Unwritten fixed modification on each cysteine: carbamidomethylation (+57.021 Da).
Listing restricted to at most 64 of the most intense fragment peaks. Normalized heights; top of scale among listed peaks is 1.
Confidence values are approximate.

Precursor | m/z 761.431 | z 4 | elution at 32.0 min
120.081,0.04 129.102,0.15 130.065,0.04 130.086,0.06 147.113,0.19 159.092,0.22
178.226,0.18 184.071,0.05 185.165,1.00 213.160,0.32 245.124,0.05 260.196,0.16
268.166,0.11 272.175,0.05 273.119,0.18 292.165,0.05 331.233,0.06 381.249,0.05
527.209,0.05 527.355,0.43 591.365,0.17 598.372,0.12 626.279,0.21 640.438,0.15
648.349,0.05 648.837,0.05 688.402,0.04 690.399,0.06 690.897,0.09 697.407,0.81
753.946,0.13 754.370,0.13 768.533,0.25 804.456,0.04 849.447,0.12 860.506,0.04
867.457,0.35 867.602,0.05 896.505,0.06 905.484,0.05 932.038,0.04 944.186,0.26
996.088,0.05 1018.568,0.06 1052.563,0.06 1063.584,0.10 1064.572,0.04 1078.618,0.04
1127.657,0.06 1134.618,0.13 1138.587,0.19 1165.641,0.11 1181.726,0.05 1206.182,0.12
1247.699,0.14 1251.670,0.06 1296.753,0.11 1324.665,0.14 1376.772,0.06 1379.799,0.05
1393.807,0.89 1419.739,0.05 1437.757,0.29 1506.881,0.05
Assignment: VLGSGAFGTVYKGIWIPDGE(me)NVKIPVAIK [85%]
PTMs: methylation on E20
Formula: C144H228N34O38
Monoisotopic mass: 3041.6954 Da
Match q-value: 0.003
Protein: Receptor tyrosine-protein kinase erbB-2 (ERBB2, P04626)
Residues: 725-753
Organism: Homo sapiens
Neutral mass: 3041.695 Da
Order not shown by the fragments: V1-L2, G3-F7, G8-Y11, G13-W15, G19-N21, P25-V26
Peaks accounted for:
Imm-F 120.081
y(1)-18 129.102
y(1)-17 130.086
y(1) 147.113
Imm-W 159.092
a(2) 185.165
b(2) 213.160
y(2) 260.196
internal-PVA 268.166
internal-GSGA 273.119
internal-YK 292.165
y(3) 331.233
internal-IPVA 381.249
internal-PDGE(me)N 527.209
y(5) 527.355
y(11)^2 591.365
internal-PDGE(me)NV 626.279
y(6) 640.438
y(13)-18^2 688.402
y(13)^2 697.407
y(14)^2 753.946
y(7) 768.533
y(22)^3 804.456
y(8) 867.602
y(17)^2 932.038
y(27)^3 944.186
y(18)^2 996.088
y(11) 1181.726
y(22)^2 1206.182
y(12) 1296.753
y(13)-17 1376.772
y(13) 1393.807
y(14) 1506.881

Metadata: This one is from Homo sapiens. Experimental condition: material: ErbB2 immunoprecipitate, gel band. Proteins were cut into peptides with trypsin. Run on Orbitrap Fusion, fragmented with HCD.